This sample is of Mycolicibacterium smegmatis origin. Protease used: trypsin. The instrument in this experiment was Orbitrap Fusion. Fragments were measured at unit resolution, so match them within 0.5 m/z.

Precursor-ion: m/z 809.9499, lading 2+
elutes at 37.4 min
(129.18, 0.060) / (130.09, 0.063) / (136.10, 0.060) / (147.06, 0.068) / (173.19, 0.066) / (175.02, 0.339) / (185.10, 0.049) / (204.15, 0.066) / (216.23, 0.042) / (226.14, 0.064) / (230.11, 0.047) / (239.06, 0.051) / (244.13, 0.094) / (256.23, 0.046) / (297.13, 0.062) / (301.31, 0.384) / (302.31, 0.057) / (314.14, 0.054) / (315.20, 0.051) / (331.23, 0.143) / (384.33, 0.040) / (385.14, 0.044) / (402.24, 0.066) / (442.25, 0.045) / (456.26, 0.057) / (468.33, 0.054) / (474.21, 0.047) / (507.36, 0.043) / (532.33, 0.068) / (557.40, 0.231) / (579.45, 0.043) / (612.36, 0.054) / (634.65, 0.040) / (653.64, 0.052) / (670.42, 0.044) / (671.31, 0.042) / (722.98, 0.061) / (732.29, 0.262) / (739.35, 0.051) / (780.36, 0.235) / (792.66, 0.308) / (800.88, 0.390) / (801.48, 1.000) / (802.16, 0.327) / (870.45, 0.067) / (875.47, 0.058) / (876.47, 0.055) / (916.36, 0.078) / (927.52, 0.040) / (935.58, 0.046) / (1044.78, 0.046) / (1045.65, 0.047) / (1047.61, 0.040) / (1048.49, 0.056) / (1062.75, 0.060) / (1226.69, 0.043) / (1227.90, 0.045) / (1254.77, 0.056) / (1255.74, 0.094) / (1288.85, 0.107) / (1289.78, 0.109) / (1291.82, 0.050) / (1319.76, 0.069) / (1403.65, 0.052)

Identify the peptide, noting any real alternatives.
VRWDLPAHVVDRR - confident, 99%

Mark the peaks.
175.02: y(1), 331.23: y(2), 1062.75: y(9), 256.23: b(2), 442.25: b(3), 557.40: b(4), 670.42: b(5), 1288.85: b(11), 314.14: y(2)-NH3, 1044.78: y(9)-H2O, 1045.65: y(9)-NH3, 239.06: b(2)-NH3, 800.88: precursor-H2O^2, 1289.78: b(11)+i